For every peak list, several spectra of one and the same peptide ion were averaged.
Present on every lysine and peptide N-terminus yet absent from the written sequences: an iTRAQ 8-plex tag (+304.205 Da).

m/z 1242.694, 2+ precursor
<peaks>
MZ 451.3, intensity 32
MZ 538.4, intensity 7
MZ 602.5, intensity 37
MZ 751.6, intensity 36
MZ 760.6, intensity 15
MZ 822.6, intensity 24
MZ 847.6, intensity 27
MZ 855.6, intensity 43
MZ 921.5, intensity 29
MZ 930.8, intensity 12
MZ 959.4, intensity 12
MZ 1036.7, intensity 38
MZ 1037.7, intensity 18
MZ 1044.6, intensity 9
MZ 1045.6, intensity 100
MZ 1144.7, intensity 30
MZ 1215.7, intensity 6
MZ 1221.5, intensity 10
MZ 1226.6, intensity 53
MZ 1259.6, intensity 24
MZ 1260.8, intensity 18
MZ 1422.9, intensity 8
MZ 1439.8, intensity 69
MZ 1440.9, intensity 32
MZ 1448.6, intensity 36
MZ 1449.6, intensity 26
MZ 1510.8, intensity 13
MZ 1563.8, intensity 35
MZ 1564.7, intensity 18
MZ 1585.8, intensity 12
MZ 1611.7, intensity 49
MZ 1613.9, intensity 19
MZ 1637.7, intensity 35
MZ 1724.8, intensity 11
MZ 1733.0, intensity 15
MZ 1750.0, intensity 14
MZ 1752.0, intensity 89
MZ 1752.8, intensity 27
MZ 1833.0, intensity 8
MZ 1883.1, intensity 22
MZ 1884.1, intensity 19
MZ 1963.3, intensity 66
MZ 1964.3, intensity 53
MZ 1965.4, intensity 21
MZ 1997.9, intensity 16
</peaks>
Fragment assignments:
451.3 → y(1)
602.5 → b(3)
760.6 → b(5)
847.6 → y(5)
855.6 → b(6)-H2O
930.8 → b(7)
1045.6 → b(8)
1144.7 → b(9)
1259.6 → b(10)
1422.9 → y(10)-NH3
1439.8 → y(10)
1440.9 → y(10) isotope
1611.7 → y(12)
1637.7 → b(13)
1724.8 → y(13)
1733.0 → b(14)-H2O
1883.1 → y(15)
1884.1 → y(15) isotope
Plausible peptides:
* AIIGTIGDVDSYQLPDAK (confident)
Chemical formula: C97[13C]14H182N26[15N]2O35; Residues the ladder does not order: A1-I3, G4-T5, S11-Q13, L14-A17

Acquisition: Species: Arabidopsis thaliana. Fragmentation by CID. Fragment masses are of low resolution, good to about 0.5 m/z.